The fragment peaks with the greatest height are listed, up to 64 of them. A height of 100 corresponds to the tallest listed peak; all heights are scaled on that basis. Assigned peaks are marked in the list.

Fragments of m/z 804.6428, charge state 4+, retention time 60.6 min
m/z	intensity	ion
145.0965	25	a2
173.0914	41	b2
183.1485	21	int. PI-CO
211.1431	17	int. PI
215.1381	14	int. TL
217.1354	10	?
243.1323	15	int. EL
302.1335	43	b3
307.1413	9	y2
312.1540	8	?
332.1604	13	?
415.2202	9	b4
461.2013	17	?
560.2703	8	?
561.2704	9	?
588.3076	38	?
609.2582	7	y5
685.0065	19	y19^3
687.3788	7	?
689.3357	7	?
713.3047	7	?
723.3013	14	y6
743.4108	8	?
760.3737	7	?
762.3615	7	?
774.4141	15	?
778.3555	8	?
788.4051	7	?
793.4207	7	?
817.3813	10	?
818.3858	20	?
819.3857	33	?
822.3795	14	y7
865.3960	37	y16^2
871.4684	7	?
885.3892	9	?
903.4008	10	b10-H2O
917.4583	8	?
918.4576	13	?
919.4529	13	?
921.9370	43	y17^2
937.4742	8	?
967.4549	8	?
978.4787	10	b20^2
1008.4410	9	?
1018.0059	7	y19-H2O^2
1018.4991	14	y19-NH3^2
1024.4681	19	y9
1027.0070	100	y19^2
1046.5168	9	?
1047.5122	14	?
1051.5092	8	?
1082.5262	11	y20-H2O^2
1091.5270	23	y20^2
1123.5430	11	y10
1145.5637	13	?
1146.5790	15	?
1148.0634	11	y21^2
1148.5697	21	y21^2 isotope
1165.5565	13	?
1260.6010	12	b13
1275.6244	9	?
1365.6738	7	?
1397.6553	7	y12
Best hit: TAELSGSSSTLEPIISSSAHHVTTVNSTNC[+57.0215]K, 0.99
Modified residues: carbamidomethylation on C30
Molecular formula: C132H219N39O52S
Error: +0.3 ppm
Intensity explained: 59%
Bond coverage: 17 of 30
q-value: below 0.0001
Taxon: Homo sapiens
Measured neutral mass: 3214.542 Da

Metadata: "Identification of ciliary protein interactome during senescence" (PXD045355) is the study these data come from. Source species: Homo sapiens. The sample: strain: RPTEC/TERT1; material: renal proximal tubular epithelial cells; genotype: APEX2 only; extract: streptavidin enrichment of biotinylated proteins. Cleavage enzyme: trypsin. Instrument for these spectra: Q Exactive.